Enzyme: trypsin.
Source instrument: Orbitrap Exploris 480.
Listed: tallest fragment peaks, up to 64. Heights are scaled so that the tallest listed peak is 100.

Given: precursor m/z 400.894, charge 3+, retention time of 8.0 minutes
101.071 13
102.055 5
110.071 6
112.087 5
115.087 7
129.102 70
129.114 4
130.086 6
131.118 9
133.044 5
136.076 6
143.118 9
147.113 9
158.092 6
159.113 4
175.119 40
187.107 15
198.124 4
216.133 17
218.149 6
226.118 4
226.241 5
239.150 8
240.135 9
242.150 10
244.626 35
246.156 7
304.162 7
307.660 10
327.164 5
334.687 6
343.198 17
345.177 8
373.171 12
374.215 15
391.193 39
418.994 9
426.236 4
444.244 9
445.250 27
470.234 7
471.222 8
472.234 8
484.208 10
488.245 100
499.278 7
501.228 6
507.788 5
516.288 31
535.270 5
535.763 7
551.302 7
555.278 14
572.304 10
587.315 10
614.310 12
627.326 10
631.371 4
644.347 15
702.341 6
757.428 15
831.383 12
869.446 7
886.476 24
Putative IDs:
#1 VSKELQAAQAR (99%)
Molecular formula: C50H89N17O17; Intensity explained: 38%; Backbone bonds with an ion: 10 of 10; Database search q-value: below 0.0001; Order taken from the database: none
Interpreted peaks:
  101.071 Q immonium
  102.055 E immonium
  112.087 R-NH3 immonium
  129.114 R immonium
  158.092 y1-NH3
  159.113 a2
  175.119 y1
  187.107 b2
  246.156 y2
  327.164 int(SKE-H2O)
  334.687 b6-NH3²⁺
  343.198 b6²⁺
  345.177 int(SKE)
  374.215 y3
  426.236 b4-H2O
  444.244 b4
  445.250 y4
  499.278 y9-NH3²⁺
  507.788 y9²⁺
  516.288 y5
  551.302 y10²⁺
  627.326 y6-NH3
  644.347 y6
  757.428 y7
  869.446 y8-NH3
  886.476 y8